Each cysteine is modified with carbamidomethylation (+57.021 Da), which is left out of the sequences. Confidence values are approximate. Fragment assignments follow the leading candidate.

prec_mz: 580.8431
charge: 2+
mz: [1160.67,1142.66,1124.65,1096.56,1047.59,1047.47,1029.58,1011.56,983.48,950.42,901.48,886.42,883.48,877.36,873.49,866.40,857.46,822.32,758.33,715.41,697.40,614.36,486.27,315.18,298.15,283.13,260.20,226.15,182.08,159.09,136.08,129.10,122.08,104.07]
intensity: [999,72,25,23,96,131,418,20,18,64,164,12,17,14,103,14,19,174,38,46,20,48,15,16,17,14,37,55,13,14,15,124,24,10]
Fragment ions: {"260.20": "y2", "486.27": "b4", "614.36": "b5", "715.41": "b6", "901.48": "b7", "1029.58": "b8", "697.40": "b6-18", "883.48": "b7-18", "873.49": "a7", "1160.67": "prec", "159.09": "Imm-W"}
Top hit: RTVEKTWKL
Conf.: 99%
Could also be: -
PTMs: none
Chemical formula: C53H89N15O14
Calculated mass: 1159.6713 Da
Precursor mass error: +0.3 ppm
Intensity explained: 65%
Cleavages seen: 5 of 8
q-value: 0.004
From protein: E3 ubiquitin-protein ligase CBL-B (CBLB, Q13191)
Measured neutral mass: 1159.672 Da
Residues whose order the peaks leave open: R1-E4

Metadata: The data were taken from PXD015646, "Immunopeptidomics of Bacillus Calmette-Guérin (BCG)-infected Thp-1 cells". Recorded for this sample: organism: Homo sapiens infected with Mycobacterium bovis BCG; strain: THP-1; material: macrophage-like cells (PMA-differentiated); treatment: infection with BCG-GFP; extract: HLA class I-bound peptides (W6/32 immunoprecipitation); fraction: pooled odd HPLC fractions. The analysis was done without digesting the sample with a protease. Data were collected on Orbitrap Fusion Lumos.